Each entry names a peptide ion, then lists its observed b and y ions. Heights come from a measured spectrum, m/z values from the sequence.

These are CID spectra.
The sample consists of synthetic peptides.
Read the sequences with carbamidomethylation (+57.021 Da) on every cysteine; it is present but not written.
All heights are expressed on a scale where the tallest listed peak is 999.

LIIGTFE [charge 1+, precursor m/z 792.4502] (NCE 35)
295.129 100 y2
340.259 40 b3
396.177 50 y3
397.281 20 b4
453.198 190 y4
498.329 240 b5
566.282 999 y5
645.397 490 b6
679.366 70 y6

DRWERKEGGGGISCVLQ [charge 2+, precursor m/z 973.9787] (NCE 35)
458.215 10 b3
586.284 10 b10++
587.257 70 b4
743.358 30 b5
794.868 10 b14++
833.419 10 y8
838.415 20 y15++
844.402 70 b15++
871.453 60 b6
900.944 320 b16++
916.465 999 y16++
947.461 90 y10
1000.496 30 b7
1076.504 10 y11
1114.539 10 b9
1204.599 40 y12
1360.700 80 y13
1675.822 20 y15

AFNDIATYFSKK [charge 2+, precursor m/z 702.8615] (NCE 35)
219.113 50 b2
275.208 30 y2
333.156 40 b3
362.240 70 y3
448.183 290 b4
479.274 20 y8++
509.308 140 y4
536.787 20 y9++
561.267 130 b5
593.809 460 y10++
632.304 70 b6
667.343 120 y11++
672.372 200 y5
733.352 20 b7
773.419 380 y6
844.456 999 y7
896.415 30 b8
957.540 320 y8
1043.483 20 b9
1072.567 190 y9
1186.610 200 y10
1258.610 20 b11

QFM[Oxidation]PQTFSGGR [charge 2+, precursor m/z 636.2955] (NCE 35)
232.140 10 y2
276.134 70 b2
289.162 50 y3
376.194 240 y4
423.170 120 b3
425.214 190 y8++
498.732 90 y9++
520.222 10 b4
523.262 180 y5
572.266 50 y10++
624.310 130 y6
749.329 10 b6
752.369 20 y7
849.421 999 y8
896.397 30 b7
996.457 110 y9